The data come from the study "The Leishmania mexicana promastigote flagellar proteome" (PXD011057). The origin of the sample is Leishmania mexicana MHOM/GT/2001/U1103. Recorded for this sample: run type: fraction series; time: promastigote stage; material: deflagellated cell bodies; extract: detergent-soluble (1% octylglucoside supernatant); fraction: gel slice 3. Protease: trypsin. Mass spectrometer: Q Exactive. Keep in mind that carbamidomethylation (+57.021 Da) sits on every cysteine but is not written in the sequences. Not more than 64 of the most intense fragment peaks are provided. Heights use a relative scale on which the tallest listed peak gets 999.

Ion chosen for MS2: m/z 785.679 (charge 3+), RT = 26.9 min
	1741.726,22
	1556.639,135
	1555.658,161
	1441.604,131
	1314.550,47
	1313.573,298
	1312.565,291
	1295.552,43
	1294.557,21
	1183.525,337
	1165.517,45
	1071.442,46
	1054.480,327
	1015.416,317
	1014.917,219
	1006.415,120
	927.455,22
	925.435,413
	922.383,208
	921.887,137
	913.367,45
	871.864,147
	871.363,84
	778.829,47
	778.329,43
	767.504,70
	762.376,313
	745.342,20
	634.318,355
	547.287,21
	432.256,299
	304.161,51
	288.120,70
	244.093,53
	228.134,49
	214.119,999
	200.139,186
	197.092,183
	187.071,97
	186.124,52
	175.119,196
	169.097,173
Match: VNIGETGENEEEEYQSDKER
Match probability: 0.99
Formula: C95H147N27O43
Calculated monoisotopic mass: 2354.0146 Da
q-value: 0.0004
Protein: CS domain-containing protein (LMXM_28_2170, E9B038)
Location: 275-294
Measured neutral mass: 2354.015 Da
Residues whose order the peaks leave open: V1-N2, G4-E5, G7-E8
What each peak is:
ion	m/z
y1	175.119
y2	304.161
y3	432.256
y4	547.287
y5	634.318
y6	762.376
y7	925.435
y8	1054.480
y9	1183.525
y10	1312.565
y11	1441.604
y12	1555.658
y12^2+	778.329
y14	1741.726
y14^2+	871.363
y15^2+	921.887
y17^2+	1014.917
y18^2+	1071.442
b2	214.119
y6-NH3	745.342
y9-H2O	1165.517
y10-H2O	1294.557
y10-NH3	1295.552
y15-NH3^2+	913.367
y17-NH3^2+	1006.415
b2-NH3	197.092
a2	186.124
int GE	187.071
int NI-CO	200.139
int NI	228.134
int EN	244.093
int GET	288.120
y12^2+ M+1	778.829
y14^2+ M+1	871.864
y15^2+ M+1	922.383
y17^2+ M+1	1015.416
y10 M+1	1313.573